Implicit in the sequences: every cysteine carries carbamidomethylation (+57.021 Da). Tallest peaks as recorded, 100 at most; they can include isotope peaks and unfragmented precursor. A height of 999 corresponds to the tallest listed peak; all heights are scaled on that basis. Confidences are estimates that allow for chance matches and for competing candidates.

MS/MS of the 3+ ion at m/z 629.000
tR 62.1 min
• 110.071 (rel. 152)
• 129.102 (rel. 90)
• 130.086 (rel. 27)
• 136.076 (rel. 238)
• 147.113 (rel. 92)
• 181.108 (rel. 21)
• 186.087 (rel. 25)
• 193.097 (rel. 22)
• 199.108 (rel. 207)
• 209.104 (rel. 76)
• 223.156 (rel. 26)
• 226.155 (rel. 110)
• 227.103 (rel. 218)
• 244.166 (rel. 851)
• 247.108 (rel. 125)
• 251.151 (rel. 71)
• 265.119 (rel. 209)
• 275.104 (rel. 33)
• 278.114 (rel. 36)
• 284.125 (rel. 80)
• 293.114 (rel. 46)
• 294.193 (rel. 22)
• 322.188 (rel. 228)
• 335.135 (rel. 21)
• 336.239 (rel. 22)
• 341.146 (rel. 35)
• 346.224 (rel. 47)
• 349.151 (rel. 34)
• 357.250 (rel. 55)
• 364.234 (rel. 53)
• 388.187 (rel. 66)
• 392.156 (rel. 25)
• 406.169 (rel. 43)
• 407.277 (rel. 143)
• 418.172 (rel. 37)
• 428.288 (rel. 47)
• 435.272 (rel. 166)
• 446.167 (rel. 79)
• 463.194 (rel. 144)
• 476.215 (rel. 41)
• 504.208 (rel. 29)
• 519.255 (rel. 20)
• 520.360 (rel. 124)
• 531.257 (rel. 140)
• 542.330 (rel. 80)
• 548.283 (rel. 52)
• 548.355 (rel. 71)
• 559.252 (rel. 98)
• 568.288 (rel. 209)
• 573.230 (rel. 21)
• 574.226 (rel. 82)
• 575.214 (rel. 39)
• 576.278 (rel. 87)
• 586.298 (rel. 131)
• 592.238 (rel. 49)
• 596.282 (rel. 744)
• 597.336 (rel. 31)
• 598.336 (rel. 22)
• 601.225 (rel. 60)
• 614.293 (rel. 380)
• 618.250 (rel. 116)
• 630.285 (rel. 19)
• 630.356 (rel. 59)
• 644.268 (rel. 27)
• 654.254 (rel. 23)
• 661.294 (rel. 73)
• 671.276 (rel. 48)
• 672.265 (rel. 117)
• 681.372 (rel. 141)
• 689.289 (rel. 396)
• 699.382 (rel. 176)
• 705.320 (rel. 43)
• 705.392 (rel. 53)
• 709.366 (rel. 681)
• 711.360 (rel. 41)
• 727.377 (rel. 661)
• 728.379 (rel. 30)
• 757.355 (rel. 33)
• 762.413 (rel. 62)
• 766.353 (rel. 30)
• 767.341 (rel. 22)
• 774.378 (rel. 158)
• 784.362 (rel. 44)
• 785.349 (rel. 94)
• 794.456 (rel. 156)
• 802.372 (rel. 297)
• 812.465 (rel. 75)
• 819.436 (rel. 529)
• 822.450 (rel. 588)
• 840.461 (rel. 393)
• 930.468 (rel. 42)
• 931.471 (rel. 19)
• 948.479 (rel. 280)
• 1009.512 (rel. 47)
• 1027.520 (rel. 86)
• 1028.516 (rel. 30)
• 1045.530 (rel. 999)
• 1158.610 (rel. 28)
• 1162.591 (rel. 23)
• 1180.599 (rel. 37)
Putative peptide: EYLAHLIPEGGYNAIPK - 0.99
Share of listed intensity explained: 73%
Backbone bonds with an ion: 13 of 16
Measured neutral mass: 1883.978 Da
Annotated peaks: imm H at 110.07; y1-H2O at 129.10; y1-NH3 at 130.09; imm Y at 136.08; y1 at 147.11; internal AH-CO at 181.11; internal NA at 186.09; internal PE-CO at 199.11; internal AH at 209.10; internal HL-CO at 223.16; y2-H2O at 226.16; internal PE at 227.10; y2 at 244.17; internal HL at 251.15; a2 at 265.12; b2-H2O at 275.10; internal YN at 278.11; internal PEG at 284.13; b2 at 293.11; internal LAH at 322.19; internal GYN at 335.14; internal PEGG at 341.15; internal YNA at 349.15; y3 at 357.25; internal HLI at 364.23; b3-H2O at 388.19; internal GGYN at 392.16; internal GYNA at 406.17; y4 at 428.29; internal LAHL at 435.27; internal PEGGY at 504.21; y5 at 542.33; a5 at 586.30; b5-H2O at 596.28; b5 at 614.29; internal PEGGYN at 618.25; a6 at 699.38; y6 at 705.39; b6-H2O at 709.37; b6 at 727.38; b6 isotope at 728.38; y7 at 762.41; a7 at 812.47; y8 at 819.44; b7-H2O at 822.45; b7 at 840.46; y9-H2O at 930.47; y9-H2O isotope at 931.47; y9 at 948.48; y10-H2O at 1027.52; y10-H2O isotope at 1028.52; y10 at 1045.53; y11 at 1158.61; b11-H2O at 1162.59; b11 at 1180.60

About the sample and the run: Peptides were generated by digestion with trypsin. Tandem mass spectra were obtained on Orbitrap Exploris 480.